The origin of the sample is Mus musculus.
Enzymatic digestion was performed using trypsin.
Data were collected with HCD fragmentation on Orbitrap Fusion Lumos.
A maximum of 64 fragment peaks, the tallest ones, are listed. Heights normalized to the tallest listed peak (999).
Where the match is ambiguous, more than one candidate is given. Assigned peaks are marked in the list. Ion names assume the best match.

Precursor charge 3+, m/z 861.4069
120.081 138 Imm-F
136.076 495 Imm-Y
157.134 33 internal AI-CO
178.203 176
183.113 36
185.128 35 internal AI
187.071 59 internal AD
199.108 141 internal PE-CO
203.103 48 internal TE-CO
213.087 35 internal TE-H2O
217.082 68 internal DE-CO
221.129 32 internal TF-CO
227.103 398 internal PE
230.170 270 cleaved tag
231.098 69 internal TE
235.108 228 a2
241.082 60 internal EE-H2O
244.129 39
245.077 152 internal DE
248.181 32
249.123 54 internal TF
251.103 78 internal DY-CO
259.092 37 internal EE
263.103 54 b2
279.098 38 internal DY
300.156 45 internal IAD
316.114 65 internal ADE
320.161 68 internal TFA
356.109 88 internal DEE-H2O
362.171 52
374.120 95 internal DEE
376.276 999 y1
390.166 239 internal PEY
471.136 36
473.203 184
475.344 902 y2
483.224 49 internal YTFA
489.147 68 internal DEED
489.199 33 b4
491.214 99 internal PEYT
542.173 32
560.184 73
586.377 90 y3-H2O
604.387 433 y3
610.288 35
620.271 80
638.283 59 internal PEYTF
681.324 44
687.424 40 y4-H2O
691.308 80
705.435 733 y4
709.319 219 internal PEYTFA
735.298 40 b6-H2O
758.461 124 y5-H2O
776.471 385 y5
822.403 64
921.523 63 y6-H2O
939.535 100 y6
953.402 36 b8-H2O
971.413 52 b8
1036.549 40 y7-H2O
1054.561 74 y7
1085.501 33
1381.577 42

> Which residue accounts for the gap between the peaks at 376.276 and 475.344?
The spacing comes out at 99.068. That corresponds to valine (V), residue mass 99.068.

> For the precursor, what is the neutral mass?
Using (m/z − 1.00728) × 3, the mass is 2581.199 Da.

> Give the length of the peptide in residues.
Residues: 20.

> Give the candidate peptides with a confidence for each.
DFPEYTFAIADEEDYATEVK[TMT6plex] [firm]

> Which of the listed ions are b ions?
b2, b4 and b8.

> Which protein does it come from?
Protein disulfide-isomerase A4 (Pdia4, P08003), residues 437 to 456.

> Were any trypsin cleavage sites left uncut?
Zero.